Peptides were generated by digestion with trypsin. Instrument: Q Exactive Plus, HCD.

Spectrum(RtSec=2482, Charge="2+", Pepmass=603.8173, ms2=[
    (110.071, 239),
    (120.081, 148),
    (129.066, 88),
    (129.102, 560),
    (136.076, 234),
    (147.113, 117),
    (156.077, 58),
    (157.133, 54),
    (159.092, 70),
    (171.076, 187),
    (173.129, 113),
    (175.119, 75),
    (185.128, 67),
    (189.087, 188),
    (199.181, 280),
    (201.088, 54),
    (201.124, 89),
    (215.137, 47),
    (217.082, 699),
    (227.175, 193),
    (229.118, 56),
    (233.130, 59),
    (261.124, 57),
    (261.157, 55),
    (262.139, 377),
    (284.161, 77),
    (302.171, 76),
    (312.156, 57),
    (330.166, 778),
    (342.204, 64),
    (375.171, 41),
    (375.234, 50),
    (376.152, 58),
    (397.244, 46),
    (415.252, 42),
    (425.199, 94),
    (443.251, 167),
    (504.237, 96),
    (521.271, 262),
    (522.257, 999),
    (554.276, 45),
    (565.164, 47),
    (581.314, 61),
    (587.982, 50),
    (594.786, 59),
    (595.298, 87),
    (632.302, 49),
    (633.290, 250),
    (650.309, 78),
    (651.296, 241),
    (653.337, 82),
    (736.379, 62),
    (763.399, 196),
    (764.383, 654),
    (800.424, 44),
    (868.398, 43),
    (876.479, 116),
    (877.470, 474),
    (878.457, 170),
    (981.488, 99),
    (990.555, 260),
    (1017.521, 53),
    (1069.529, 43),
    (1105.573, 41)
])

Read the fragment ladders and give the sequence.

Precursor at m/z 603.8173 and 2+, hence neutral mass 1205.620 Da.

From a start of water plus a proton (19.018), the y ions read from the C-terminal end:
y1 147.113: +128.095 = K
y2 262.139: +115.026 = maybe D
y3 425.199: +163.060 = Y
y4 522.257: +97.058 = P
y5 651.296: +129.039 = E
y6 764.383: +113.087 = L/I
y7 877.470: +113.087 = L/I
y8 990.555: +113.085 = L/I
y9 1105.573: +115.018 = D
Beyond the last y ion, up to the whole peptide (MH+): 101.05 = T

b ions: N-terminus first, starting mass one proton (1.007):
b2 217.082: +216.075 = a mass that would fit D + T, or E + S
b3 330.166: +113.084 = L/I
b4 443.251: +113.085 = L/I

From these steps alone: TDLLLEPY{115.026}K. L is written for L/I.

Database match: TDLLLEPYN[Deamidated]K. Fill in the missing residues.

115.026: N[Deamidated], 115.027 by calculation
Its calculated mass is 1205.618 Da, and the precursor gives 1205.620.

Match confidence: fairly confident
Peak labels: y1-H2O 129.10 | immonium Y 136.08 | y1 147.11 | a2 189.09 | LL-CO internal 199.18 | DL-CO internal 201.12 | b2 217.08 | LL internal 227.18 | DL internal 229.12 | PY-CO internal 233.13 | PY internal 261.12 | y2 262.14 | a3 302.17 | b3-H2O 312.16 | b3 330.17 | DLL internal 342.20 | PYN[Deamidated] internal 376.15 | y3 425.20 | b4 443.25 | y4 522.26 | prec-NH3^2 595.30 | y5-H2O 633.29 | y5 651.30 | y6 764.38 | y7 877.47 | y8 990.56 | y9 1105.57